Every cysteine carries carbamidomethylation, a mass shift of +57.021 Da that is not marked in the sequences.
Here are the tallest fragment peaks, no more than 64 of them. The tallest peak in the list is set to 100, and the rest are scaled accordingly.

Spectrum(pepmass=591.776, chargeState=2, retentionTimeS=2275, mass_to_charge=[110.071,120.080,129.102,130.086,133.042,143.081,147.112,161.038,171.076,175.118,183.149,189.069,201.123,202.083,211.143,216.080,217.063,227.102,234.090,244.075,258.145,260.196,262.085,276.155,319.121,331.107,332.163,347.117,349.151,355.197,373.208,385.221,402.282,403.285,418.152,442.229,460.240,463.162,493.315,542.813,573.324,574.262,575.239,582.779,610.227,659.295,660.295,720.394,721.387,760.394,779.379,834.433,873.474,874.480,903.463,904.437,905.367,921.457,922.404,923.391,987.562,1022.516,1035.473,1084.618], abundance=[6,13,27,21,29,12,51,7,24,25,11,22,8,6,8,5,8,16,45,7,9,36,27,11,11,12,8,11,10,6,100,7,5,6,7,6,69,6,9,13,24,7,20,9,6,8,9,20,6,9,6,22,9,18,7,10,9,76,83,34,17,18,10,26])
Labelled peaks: y1 at 147.112 | y2 at 276.155 | y3 at 373.208 | y4 at 460.240 | y5 at 573.324 | y6 at 720.394 | y7 at 834.433 | y8 at 921.457 | y9 at 1022.516 | b2 at 262.085 | b4 at 463.162 | b5 at 610.227 | y1-H2O at 129.102 | y1-NH3 at 130.086 | y2-H2O at 258.145 | y3-H2O at 355.197 | y4-H2O at 442.229 | y8-H2O at 903.463 | y8-NH3 at 904.437 | b2-H2O at 244.075 | b3-H2O at 331.107 | a1 at 133.042 | a2 at 234.090 | LS internal at 201.123 | SN internal at 202.083 | PE internal at 227.102 | SNF internal at 349.151 | Imm-F at 120.080
Potential peptides:
1. CTSNFLSPEK	99%
Modified residues: only the fixed ones
Molecular formula: C50H79N13O18S
Calculated mass: 1181.5387 Da
Share of listed intensity explained: 56%
Protein: Sortilin (SORT1, Q99523)
Species: Homo sapiens
Residues whose order the peaks leave open: none

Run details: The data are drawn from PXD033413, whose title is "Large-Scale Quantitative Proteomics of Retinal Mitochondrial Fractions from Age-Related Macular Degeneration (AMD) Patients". Origin (species): Homo sapiens. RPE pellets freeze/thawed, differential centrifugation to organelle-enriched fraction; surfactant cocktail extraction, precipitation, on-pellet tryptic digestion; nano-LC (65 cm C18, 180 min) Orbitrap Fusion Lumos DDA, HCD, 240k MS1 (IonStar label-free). Cleavage enzyme: trypsin. The experiment used Orbitrap Fusion Lumos as its mass spectrometer.